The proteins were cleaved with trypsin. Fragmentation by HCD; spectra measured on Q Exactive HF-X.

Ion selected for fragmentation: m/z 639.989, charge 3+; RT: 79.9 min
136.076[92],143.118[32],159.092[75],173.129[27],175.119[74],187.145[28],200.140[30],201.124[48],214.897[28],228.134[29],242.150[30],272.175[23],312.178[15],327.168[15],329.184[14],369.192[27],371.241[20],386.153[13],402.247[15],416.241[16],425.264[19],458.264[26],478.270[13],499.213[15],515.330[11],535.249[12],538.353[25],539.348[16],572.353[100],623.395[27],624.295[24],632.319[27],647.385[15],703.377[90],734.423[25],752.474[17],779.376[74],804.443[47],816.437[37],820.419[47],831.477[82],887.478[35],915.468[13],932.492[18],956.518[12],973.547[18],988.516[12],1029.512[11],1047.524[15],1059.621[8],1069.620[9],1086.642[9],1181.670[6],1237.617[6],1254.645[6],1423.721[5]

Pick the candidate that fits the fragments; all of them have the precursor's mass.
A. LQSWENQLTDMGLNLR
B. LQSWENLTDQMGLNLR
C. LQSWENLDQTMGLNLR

C.

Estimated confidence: 99%
What each peak is:
mz,ion
175.12,y1
402.25,y3
515.33,y4
572.35,y5
804.44,y7
932.49,y8
1047.52,y9
242.15,b2
329.18,b3
915.47,y8-NH3
1029.51,y9-H2O
159.09,immonium W